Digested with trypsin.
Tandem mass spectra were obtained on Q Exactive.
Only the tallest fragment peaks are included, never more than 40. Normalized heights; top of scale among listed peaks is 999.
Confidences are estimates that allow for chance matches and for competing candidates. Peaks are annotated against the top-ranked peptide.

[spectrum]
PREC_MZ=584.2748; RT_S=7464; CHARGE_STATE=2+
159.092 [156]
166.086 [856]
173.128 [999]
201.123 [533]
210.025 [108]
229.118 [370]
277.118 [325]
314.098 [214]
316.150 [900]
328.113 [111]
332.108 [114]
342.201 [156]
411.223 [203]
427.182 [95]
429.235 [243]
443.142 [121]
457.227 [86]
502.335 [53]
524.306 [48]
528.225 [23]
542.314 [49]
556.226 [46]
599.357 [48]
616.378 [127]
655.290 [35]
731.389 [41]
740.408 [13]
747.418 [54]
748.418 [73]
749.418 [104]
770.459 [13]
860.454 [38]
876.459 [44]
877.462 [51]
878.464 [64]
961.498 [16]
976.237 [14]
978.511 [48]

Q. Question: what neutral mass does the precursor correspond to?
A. 1166.535 Da, which is the difference m/z − 1.00728 multiplied by 2.

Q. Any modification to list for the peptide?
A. No, nothing to report.

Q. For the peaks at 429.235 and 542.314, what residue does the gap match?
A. The gap is 113.079, which matches leucine or isoleucine (L/I), residue mass 113.084.

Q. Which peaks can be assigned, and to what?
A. a2 (173.128) | b3 (316.150) | y1 (166.086) | b2 (201.123) | internal ID (229.118) | y2-18 (277.118) | b4 (429.235) | internal DDT-18 (314.098) | b4-18 (411.223) | internal IDL (342.201) | internal DDT (332.108) | internal DLLD (457.227) | b5 (542.314) | b5-18 (524.306)

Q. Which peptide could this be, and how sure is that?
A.
  SIDLLDDTEF (0.99)

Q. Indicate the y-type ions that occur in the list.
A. y1.